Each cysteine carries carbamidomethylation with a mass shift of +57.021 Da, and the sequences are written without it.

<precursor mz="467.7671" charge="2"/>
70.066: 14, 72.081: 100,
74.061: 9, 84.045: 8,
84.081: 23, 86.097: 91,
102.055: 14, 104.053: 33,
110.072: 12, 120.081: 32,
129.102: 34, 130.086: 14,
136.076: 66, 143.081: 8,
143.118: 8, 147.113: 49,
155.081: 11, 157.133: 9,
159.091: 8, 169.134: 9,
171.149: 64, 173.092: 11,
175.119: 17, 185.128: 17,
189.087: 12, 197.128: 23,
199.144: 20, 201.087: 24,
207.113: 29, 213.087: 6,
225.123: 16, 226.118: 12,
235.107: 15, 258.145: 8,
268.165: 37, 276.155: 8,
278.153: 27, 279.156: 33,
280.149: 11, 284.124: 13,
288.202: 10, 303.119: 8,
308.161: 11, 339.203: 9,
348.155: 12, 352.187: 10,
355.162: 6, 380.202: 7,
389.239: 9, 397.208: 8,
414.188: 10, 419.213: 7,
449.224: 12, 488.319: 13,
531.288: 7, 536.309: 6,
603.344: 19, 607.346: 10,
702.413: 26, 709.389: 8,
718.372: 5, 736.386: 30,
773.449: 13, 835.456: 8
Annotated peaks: 147.113 is y1, 276.155 is y2, 389.239 is y3, 536.309 is y4, 607.346 is y5, 736.386 is y6, 835.456 is y7, 199.144 is b2, 129.102 is y1-H2O, 130.086 is y1-NH3, 258.145 is y2-H2O, 718.372 is y6-H2O, 171.149 is a2, 348.155 is int. EAF, 72.081 is immonium V, 84.045 is immonium E-H2O, 84.081 is immonium K-NH3, 86.097 is immonium L/I, 102.055 is immonium E, 120.081 is immonium F
Plausible peptides: {"VVEAFLEK": "99%"}
Theoretical neutral mass: 933.5171 Da | Share of listed intensity explained: 45% | Cleavages seen: 7 of 7 | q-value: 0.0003 | Source protein: Nesprin-1 (Syne1, Q6ZWR6) | Residues: 4246-4253 | Organism: Mus musculus | Residues the ladder does not order: none

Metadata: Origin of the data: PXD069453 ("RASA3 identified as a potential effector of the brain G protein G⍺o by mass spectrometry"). In terms of species, the sample is from Mus musculus. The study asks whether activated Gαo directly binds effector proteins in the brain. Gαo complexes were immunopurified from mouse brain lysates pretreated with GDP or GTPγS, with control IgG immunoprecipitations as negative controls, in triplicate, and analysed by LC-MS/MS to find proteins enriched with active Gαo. Sample details: material: whole brain lysate immunoprecipitate; treatment: anti-Gαo IP, GTPγS; dose: 100 µM nucleotide; extract: gel plug in-gel tryptic digest. Digestion was done with trypsin. Recorded on Q Exactive Plus.